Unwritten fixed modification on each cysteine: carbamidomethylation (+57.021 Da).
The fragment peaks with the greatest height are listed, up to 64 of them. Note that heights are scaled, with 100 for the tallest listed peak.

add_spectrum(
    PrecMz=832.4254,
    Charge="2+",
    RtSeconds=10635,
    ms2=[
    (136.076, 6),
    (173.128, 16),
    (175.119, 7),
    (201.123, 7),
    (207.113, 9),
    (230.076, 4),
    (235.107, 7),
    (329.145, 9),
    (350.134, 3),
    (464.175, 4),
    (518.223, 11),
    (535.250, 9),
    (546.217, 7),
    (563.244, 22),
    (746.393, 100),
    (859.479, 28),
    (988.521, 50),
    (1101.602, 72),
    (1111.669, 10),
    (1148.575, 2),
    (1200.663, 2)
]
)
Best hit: AYDNVIEIPAFQQR
Assignment confidence: 99%
Chemical formula: C75H114N20O23; Monoisotopic mass: 1662.8366 Da; Error: -0.2 ppm; Intensity explained: 88%; Source protein: Mannosyltransferase (PP_1780, Q88LZ6); Residues: 482-495; Taxon: Pseudomonas putida; Observed mass: 1662.836 Da
Peak annotations: y6 746.39, y9 1101.60, y8 988.52, y7 859.48, b5 563.24, a2 207.11, internal DNV 329.15, a5 535.25, b5-NH3 546.22, y1 175.12, b2 235.11, immonium Y 136.08, internal DN 230.08, b4 464.18, b3 350.13, y10 1200.66

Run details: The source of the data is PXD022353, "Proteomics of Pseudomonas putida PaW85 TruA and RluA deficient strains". Material from Pseudomonas putida KT2440 was analysed. Recorded for this sample: strain: PaW85 (KT2440 isogenic); material: whole cells; genotype: wild type; medium: M9 glucose + casamino acids; time: mid-log phase. Proteins were subjected to digestion with trypsin. Spectra from LTQ Orbitrap XL.